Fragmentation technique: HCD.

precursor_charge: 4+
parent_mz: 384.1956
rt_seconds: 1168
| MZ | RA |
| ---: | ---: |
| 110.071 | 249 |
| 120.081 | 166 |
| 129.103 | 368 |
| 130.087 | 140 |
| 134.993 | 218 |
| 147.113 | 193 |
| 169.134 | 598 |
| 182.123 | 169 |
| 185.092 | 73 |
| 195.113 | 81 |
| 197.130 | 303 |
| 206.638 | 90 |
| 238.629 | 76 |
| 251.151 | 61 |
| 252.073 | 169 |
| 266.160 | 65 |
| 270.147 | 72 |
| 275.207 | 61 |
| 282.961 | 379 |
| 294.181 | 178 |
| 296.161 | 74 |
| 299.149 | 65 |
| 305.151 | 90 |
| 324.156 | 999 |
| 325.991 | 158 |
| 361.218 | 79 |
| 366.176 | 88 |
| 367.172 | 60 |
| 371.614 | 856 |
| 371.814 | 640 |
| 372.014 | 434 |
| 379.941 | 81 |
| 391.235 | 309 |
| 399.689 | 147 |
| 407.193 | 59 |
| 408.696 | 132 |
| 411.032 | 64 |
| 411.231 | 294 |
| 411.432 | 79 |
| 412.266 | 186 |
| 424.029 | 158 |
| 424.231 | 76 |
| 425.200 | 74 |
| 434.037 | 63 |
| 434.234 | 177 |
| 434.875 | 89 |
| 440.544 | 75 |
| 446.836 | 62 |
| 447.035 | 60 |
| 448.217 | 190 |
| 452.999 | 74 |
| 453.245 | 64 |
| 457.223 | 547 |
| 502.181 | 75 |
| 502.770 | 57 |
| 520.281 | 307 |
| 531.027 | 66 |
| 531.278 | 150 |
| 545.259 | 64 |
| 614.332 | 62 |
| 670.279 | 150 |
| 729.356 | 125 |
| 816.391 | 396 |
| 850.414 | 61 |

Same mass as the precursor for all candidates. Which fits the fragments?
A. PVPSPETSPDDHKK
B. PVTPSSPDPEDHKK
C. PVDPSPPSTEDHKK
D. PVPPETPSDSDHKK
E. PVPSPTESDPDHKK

D: PVPPETPSDSDHKK. Totals of matched b and y ions: 6 for A, 5 for B, 5 for C, 14 for D and 6 for E.

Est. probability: 99%
Explained peaks: 110.071 = imm H | 129.103 = y(1)-H2O | 130.087 = y(1)-NH3 | 147.113 = y(1) | 169.134 = a(2) | 197.130 = b(2) | 206.638 = y(3)++ | 275.207 = y(2) | 294.181 = b(3) | 299.149 = y(5)-NH3++ | 305.151 = y(8)+++ | 324.156 = internal-PPE | 379.941 = precursor-NH3++++ | 391.235 = b(4) | 399.689 = y(7)-H2O++ | 408.696 = y(7)++ | 412.266 = y(3) | 448.217 = y(8)-H2O++ | 457.223 = y(8)++ | 502.181 = internal-PSDSD | 520.281 = b(5) | 614.332 = y(5) | 729.356 = y(6) | 816.391 = y(7)